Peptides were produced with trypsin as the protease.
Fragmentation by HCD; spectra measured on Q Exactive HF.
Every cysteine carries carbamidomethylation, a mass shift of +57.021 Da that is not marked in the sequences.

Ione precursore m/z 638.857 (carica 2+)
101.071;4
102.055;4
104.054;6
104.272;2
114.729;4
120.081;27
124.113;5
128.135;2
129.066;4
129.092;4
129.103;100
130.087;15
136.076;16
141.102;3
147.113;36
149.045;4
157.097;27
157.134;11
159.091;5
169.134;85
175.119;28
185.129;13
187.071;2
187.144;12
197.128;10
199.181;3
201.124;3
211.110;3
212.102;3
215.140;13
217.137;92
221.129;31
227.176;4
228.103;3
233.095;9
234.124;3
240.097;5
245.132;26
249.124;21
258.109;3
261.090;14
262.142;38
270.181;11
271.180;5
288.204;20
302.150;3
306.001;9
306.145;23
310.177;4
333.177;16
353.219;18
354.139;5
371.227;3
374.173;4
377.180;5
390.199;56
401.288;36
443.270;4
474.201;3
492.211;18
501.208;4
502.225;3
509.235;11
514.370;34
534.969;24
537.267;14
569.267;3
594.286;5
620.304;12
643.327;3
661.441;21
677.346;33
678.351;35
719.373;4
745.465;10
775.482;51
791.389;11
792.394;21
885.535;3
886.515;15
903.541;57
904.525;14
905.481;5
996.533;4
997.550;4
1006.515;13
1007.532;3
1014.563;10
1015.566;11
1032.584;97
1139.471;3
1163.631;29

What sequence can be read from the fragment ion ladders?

Precursor m/z 638.857, charge 2+, neutral mass 1275.699 Da.

y ions in order from the C-terminus, measured from water plus a proton (19.018):
y1 175.119: +156.101 = R
y2 288.204: +113.085 = L/I
y3 401.288: +113.084 = L/I
y4 514.370: +113.082 = L/I
y5 661.441: +147.071 = F
y6 775.482: +114.041 = N
y7 903.541: +128.059 = Q
y8 1032.584: +129.043 = E
y9 1163.631: +131.047 = M
From the last y ion up to MH+: 113.08 = L/I

Stepping through the b ions from the N-terminus, beginning from a proton (1.007):
b2 245.132: +244.125 = a mass that would fit F + P, or L/I + M
b3 374.173: +129.041 = E

The peptide in the match is IMEQNFIIIR, at 1275.701 Da by calculation. The mass differences alone cannot distinguish L from I.

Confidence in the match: 99%
Assignments: immonium Q 101.071, immonium E 102.055, immonium M 104.054, immonium F 120.081, y1 175.119, a2 217.137, b2 245.132, y2-NH3 271.180, y2 288.204, b3 374.173, y3 401.288, y4 514.370, y5 661.441, y6 775.482, y7-NH3 886.515, y7 903.541, y8-NH3 1015.566, y8 1032.584, y9 1163.631